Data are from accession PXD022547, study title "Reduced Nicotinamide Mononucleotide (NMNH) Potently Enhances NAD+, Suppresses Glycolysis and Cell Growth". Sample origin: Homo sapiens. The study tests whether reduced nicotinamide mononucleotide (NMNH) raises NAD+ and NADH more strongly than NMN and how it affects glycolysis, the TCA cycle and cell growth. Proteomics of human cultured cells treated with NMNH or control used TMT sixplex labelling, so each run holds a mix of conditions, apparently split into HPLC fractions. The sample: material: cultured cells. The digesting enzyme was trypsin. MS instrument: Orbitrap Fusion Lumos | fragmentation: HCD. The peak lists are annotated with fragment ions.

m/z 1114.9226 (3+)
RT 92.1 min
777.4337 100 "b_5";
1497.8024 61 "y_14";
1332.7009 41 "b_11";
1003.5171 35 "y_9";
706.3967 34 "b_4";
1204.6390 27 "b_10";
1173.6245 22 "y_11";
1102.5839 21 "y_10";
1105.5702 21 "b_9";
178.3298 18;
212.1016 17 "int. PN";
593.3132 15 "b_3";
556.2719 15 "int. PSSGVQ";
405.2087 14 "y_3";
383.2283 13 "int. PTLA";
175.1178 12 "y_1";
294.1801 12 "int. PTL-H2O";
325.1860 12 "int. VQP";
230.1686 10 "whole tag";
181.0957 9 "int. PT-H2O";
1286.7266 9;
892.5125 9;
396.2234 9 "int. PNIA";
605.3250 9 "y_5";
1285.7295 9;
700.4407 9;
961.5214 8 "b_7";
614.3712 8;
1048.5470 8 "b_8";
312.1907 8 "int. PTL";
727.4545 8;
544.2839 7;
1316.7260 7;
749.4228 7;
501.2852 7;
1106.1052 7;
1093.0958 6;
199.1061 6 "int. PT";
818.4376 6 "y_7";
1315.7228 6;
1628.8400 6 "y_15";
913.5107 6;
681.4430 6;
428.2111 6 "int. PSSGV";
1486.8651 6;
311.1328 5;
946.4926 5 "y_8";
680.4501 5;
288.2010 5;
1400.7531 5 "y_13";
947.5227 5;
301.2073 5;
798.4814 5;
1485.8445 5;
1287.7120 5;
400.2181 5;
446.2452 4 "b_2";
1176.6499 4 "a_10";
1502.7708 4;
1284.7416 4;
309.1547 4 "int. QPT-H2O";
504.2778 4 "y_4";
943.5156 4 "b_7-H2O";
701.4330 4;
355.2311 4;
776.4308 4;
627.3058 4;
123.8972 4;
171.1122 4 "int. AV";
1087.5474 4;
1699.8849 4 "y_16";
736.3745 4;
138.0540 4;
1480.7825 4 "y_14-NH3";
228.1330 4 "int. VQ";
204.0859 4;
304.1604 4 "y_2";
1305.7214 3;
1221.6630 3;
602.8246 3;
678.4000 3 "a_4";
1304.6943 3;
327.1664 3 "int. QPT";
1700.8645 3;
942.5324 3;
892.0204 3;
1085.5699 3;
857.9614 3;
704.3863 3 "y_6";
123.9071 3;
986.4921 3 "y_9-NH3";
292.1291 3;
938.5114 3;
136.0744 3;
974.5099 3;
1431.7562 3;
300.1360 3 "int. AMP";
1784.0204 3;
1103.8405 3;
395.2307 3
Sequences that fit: {"[+229.1629]-ESFLAPSSGVQPTLAMPNIAVGQNVTVTER": "confident"}
Mods: a TMT 6/10/11-plex tag on the N-terminus | Elemental formula: C143[13C]4H241N38[15N]O47S | Calculated monoisotopic mass: 3341.7492 Da | Mass error: -1.0 ppm | Intensity explained: 69% | Bond coverage: 24 of 29 | Organism: Homo sapiens | Neutral mass: 3341.746 Da | Order taken from the database: E1-S2, P6-S7, P12-L14, N18-I19